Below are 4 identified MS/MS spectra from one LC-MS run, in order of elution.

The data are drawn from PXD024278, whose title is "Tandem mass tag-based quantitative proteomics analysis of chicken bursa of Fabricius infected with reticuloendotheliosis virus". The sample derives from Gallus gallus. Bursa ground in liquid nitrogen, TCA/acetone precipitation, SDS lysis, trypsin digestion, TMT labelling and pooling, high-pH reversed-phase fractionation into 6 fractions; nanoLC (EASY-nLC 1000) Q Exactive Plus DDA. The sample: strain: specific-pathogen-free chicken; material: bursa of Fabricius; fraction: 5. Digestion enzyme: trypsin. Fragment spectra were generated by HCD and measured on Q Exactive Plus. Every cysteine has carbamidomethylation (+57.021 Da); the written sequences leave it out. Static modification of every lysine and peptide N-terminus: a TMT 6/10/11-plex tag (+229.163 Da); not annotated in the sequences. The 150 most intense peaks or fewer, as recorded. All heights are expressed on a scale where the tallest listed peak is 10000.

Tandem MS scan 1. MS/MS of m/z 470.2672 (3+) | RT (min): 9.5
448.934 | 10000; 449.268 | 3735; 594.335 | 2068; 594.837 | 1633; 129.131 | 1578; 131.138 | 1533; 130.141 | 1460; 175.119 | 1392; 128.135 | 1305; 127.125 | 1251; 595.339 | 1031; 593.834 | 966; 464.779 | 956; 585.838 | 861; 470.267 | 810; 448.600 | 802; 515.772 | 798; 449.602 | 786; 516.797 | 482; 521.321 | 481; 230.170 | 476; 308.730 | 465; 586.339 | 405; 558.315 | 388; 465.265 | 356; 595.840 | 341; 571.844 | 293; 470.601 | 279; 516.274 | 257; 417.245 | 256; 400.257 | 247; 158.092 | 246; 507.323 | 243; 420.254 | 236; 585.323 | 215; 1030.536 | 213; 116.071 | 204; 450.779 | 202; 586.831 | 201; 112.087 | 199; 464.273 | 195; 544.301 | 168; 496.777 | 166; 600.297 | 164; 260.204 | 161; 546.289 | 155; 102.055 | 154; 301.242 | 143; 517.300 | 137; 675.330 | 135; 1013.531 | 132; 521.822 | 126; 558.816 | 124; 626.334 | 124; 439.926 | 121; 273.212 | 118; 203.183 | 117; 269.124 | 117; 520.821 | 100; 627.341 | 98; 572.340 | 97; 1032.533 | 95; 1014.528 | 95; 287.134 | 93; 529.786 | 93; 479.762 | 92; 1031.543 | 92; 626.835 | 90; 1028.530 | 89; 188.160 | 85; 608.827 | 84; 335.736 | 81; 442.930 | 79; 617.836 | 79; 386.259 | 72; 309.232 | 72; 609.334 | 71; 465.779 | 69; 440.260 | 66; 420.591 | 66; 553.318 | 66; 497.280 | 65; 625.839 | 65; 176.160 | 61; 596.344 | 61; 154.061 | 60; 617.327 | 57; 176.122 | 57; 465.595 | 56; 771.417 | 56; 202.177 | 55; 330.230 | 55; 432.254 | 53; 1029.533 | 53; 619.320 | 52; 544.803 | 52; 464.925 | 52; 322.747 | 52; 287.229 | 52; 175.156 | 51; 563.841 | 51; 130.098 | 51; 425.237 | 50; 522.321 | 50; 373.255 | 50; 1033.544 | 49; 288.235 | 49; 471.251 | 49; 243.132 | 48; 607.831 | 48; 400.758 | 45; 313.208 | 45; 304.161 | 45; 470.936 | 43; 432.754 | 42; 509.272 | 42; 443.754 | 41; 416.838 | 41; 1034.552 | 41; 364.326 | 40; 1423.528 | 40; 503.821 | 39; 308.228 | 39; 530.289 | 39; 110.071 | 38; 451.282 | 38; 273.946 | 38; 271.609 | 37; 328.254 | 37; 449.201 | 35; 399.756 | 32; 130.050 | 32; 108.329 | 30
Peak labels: {"175.12": "y1 +R", "304.16": "y2 +E", "417.25": "y3 +I", "546.29": "y4 +E", "675.33": "y5 +E", "516.80": "y6^2 +K", "432.25": "b3^2 +M(ox)KE", "496.78": "b4^2 +E", "553.32": "b5^2 +I", "617.84": "b6^2 +E", "158.09": "y1-NH3", "287.13": "y2-NH3", "448.93": "precursor-CH4SO^3", "470.27": "precursor^3", "102.06": "E immonium", "112.09": "R-NH3 immonium", "230.17": "intact tag", "127.13": "reporter ion", "128.14": "reporter ion", "129.13": "reporter ion", "130.14": "reporter ion", "131.14": "reporter ion", "176.12": "y1 isotope", "432.75": "b3^2 isotope", "449.27": "precursor-CH4SO^3 isotope", "449.60": "precursor-CH4SO^3 2nd isotope", "470.60": "precursor^3 isotope", "470.94": "precursor^3 2nd isotope", "497.28": "b4^2 isotope", "517.30": "y6^2 isotope"}
Possible sequences:
- M(ox)KEEIER, probable, 90%

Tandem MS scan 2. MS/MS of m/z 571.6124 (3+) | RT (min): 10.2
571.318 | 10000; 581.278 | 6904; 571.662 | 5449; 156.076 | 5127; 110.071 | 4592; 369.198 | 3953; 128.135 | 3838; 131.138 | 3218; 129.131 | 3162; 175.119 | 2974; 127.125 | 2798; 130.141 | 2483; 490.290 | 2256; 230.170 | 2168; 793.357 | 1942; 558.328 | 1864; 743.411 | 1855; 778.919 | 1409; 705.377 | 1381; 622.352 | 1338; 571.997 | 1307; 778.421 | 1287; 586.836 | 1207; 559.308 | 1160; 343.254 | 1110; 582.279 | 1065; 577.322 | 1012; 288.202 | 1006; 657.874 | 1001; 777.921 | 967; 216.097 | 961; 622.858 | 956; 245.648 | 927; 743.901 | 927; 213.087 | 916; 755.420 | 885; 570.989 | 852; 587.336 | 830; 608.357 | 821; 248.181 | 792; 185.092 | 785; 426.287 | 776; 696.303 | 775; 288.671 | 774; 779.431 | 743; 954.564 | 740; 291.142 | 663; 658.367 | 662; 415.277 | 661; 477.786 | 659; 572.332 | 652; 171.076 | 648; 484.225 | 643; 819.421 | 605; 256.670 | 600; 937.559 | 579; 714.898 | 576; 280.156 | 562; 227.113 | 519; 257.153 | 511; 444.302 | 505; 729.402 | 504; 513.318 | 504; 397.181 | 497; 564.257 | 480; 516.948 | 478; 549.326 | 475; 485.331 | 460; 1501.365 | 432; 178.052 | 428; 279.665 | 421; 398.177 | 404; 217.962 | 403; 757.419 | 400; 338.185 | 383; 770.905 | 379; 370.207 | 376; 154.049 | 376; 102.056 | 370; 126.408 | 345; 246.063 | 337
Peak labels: {"175.12": "y1 +R", "369.20": "y3 +GH", "484.23": "y4 +D", "581.28": "y5 +P", "291.14": "y5^2", "696.30": "y6 +D", "793.36": "y7 +P", "397.18": "y7^2", "343.25": "b1 +L", "490.29": "b2 +M(ox)", "577.32": "b3 +S", "705.38": "b4 +Q", "819.42": "b5 +N", "559.31": "b3-H2O", "755.42": "b5-CH4SO", "549.33": "a3", "185.09": "int. PD-CO", "213.09": "int. PD", "216.10": "int. SQ", "110.07": "H immonium", "230.17": "intact tag", "127.13": "reporter ion", "128.14": "reporter ion", "129.13": "reporter ion", "130.14": "reporter ion", "131.14": "reporter ion", "582.28": "y5 isotope"}
Possible sequences:
- LM(ox)SQNTPDPDGHR, confident, 99%

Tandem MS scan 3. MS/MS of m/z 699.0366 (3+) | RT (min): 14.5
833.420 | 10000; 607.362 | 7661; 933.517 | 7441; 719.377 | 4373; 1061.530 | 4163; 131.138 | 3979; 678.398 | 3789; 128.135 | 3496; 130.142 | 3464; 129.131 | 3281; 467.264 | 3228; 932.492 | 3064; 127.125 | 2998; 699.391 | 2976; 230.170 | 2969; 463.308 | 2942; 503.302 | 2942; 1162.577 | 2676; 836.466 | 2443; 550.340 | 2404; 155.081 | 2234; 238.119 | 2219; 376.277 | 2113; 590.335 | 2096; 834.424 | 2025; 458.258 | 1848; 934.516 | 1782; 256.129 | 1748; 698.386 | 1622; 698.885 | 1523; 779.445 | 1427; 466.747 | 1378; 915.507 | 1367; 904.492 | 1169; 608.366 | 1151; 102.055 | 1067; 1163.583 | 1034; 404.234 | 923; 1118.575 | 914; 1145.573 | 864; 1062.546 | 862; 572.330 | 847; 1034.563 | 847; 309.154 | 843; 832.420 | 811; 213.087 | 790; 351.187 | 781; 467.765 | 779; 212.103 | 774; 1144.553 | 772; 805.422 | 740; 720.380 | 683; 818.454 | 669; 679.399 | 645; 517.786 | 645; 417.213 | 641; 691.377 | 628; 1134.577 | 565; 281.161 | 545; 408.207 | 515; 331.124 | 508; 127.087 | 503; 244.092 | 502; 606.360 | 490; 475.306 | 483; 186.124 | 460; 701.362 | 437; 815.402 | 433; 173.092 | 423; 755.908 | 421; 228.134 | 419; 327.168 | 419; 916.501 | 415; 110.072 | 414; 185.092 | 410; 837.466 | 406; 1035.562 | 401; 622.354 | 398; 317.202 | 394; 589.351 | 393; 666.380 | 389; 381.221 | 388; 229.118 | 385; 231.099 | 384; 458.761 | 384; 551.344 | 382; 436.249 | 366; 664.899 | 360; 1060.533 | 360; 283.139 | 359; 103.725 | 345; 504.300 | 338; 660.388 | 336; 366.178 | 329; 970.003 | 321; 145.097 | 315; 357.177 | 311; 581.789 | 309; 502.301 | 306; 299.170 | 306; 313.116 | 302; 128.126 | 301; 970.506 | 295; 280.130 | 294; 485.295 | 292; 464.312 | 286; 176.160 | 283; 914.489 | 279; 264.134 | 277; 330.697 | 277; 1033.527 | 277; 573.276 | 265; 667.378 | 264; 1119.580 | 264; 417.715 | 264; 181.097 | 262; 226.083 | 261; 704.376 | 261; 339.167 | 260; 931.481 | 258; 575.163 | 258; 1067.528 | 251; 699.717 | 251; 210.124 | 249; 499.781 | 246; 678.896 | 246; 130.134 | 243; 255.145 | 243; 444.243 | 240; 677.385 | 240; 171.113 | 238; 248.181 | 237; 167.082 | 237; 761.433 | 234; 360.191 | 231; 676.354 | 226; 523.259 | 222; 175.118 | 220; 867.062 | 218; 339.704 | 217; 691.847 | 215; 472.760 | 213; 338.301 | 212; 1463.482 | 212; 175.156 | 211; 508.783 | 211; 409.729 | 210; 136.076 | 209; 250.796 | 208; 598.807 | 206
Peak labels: {"376.28": "y1 +K", "463.31": "y2 +S", "550.34": "y3 +S", "607.36": "y4 +G", "678.40": "y5 +A", "339.70": "y5^2", "779.45": "y6 +T", "836.47": "y7 +G", "933.52": "y8 +P", "467.26": "y8^2", "1034.56": "y9 +T", "517.79": "y9^2", "317.20": "b1 +S", "404.23": "b2 +S", "503.30": "b3 +V", "590.34": "b4 +S", "719.38": "b5 +E", "833.42": "b6 +N", "932.49": "b7 +V", "1061.53": "b8 +E", "1162.58": "b9 +T", "589.35": "y4-H2O", "660.39": "y5-H2O", "330.70": "y5-H2O^2", "761.43": "y6-H2O", "381.22": "y6-H2O^2", "818.45": "y7-H2O", "409.73": "y7-H2O^2", "915.51": "y8-H2O", "458.26": "y8-H2O^2", "508.78": "y9-H2O^2", "485.30": "b3-H2O", "572.33": "b4-H2O", "701.36": "b5-H2O", "815.40": "b6-H2O", "475.31": "a3", "691.38": "a5", "805.42": "a6", "904.49": "a7", "1134.58": "a9", "127.09": "int. PG-CO", "145.10": "int. TA-CO", "155.08": "int. PG", "173.09": "int. TA", "213.09": "int. ET-H2O", "226.08": "int. EN-H2O", "229.12": "int. VE", "231.10": "int. ET", "238.12": "int. TPG-H2O", "244.09": "int. EN", "256.13": "int. TPG", "313.12": "int. SEN-H2O", "327.17": "int. PGTA", "331.12": "int. SEN", "357.18": "int. TPGT", "102.06": "E immonium", "230.17": "intact tag", "127.13": "reporter ion", "128.13": "reporter ion", "128.14": "reporter ion", "129.13": "reporter ion", "130.13": "reporter ion", "130.14": "reporter ion", "131.14": "reporter ion", "458.76": "y8-H2O^2 isotope", "464.31": "y2 isotope", "467.77": "y8^2 isotope", "551.34": "y3 isotope", "608.37": "y4 isotope", "679.40": "y5 isotope", "720.38": "b5 isotope", "834.42": "b6 isotope", "837.47": "y7 isotope", "934.52": "y8 isotope", "1035.56": "y9 isotope", "1163.58": "b9 isotope"}
Possible sequences:
- SSVSENVETPGTAGSSK, confident, 99%

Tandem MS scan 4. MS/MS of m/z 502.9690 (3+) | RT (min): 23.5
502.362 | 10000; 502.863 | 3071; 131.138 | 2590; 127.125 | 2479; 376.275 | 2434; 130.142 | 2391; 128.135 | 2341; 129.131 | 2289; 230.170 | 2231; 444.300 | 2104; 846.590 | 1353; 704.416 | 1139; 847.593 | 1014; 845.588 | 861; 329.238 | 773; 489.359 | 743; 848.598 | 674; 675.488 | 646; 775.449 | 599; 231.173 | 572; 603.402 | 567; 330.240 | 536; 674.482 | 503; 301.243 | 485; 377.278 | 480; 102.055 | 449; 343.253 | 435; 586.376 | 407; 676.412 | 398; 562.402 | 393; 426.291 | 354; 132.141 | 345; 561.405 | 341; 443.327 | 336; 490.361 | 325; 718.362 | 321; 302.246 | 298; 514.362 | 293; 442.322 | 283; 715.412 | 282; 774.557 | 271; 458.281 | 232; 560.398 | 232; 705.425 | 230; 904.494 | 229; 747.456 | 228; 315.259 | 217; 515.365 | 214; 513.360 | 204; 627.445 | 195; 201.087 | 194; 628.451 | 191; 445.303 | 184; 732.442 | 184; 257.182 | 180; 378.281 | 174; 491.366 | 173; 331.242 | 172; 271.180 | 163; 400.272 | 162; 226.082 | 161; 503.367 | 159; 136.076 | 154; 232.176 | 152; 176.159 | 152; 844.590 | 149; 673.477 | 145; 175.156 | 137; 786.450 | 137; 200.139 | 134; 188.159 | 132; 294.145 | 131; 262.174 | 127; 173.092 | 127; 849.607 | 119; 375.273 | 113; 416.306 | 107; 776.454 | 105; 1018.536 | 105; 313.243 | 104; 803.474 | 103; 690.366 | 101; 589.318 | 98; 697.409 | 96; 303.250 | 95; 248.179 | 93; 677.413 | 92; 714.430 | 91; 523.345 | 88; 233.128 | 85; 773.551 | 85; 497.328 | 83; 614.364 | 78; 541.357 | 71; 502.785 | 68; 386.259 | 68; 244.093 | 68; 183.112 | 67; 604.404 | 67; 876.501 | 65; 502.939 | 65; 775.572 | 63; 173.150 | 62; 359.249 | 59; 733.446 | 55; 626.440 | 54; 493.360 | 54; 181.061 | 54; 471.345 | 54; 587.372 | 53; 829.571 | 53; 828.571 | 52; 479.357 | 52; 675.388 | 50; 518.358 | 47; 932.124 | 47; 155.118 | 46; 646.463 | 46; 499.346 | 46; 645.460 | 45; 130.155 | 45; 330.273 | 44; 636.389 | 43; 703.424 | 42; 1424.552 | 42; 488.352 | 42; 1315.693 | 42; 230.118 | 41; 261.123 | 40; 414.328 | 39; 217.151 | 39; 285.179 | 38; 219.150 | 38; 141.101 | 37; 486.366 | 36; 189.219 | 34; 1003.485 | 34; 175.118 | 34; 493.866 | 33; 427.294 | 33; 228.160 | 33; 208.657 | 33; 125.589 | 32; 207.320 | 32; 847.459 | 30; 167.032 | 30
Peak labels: {"376.28": "y1 +K", "489.36": "y2 +L", "603.40": "y3 +N", "732.44": "y4 +E", "803.47": "y5 +A", "343.25": "b1 +L", "444.30": "b2 +T", "541.36": "b3 +P", "704.42": "b4 +Y", "775.45": "b5 +A", "904.49": "b6 +E", "1018.54": "b7 +N", "359.25": "y1-NH3", "471.35": "y2-H2O", "586.38": "y3-NH3", "714.43": "y4-H2O", "715.41": "y4-NH3", "786.45": "y5-NH3", "426.29": "b2-H2O", "523.35": "b3-H2O", "315.26": "a1", "416.31": "a2", "513.36": "a3", "747.46": "a5", "876.50": "a6", "173.09": "int. AE-CO", "201.09": "int. AE", "226.08": "int. EN-H2O", "233.13": "int. PY-CO", "244.09": "int. EN", "261.12": "int. PY", "102.06": "E immonium", "136.08": "Y immonium", "230.17": "intact tag", "127.13": "reporter ion", "128.14": "reporter ion", "129.13": "reporter ion", "130.14": "reporter ion", "131.14": "reporter ion", "132.14": "reporter ion isotope", "231.17": "intact tag isotope", "232.18": "intact tag 2nd isotope", "377.28": "y1 isotope", "378.28": "y1 2nd isotope", "427.29": "b2-H2O isotope", "445.30": "b2 isotope", "490.36": "y2 isotope", "491.37": "y2 2nd isotope", "604.40": "y3 isotope", "705.43": "b4 isotope", "733.45": "y4 isotope", "776.45": "b5 isotope"}
Possible sequences:
- LTPYAENLK, confident, 99%